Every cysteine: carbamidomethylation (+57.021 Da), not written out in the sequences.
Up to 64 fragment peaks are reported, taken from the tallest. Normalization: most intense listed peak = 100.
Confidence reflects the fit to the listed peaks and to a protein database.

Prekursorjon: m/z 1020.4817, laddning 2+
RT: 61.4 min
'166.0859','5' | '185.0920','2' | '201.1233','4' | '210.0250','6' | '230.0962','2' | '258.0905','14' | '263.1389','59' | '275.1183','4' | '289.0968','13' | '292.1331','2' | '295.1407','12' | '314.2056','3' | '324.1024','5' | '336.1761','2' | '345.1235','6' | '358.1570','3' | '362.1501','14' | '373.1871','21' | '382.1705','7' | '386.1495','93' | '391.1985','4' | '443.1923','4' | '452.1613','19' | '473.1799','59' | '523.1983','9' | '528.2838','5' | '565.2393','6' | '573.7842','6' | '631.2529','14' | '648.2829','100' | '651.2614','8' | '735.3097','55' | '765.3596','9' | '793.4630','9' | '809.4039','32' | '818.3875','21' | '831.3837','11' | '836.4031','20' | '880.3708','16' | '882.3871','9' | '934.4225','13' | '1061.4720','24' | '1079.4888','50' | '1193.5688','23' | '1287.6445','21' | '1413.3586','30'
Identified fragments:
166.0859  y1
185.0920  internal SP
201.1233  b2
230.0962  internal PC-CO
258.0905  internal PC
263.1389  y2
289.0968  internal CQ
314.2056  b3
324.1024  internal CY
345.1235  internal SPC
373.1871  y3-H2O
386.1495  internal PCQ
391.1985  y3
452.1613  internal CYQ
473.1799  internal SPCQ
523.1983  internal CYQA
631.2529  y5-NH3
648.2829  y5
735.3097  y6
765.3596  b6
818.3875  b7-H2O
831.3837  y7-NH3
836.4031  b7
1061.4720  b9-H2O
1079.4888  b9
1287.6445  b11-H2O
Suggested sequence: SLICYQAQDLLSPCQPF - very strong, 99%
Mods: only the fixed ones; Molecular formula: C90H138N22O28S2; Calculated mass: 2038.9492 Da; Share of listed intensity explained: 75%; Backbone bonds with an ion: 10 of 16; Specificity: one end was not made by the enzyme; Residues the ladder does not order: S1-L2, C4-Q6, Q8-D9, P13-C14

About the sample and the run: Digestion of the proteins employed trypsin. The peptides were measured on Q Exactive.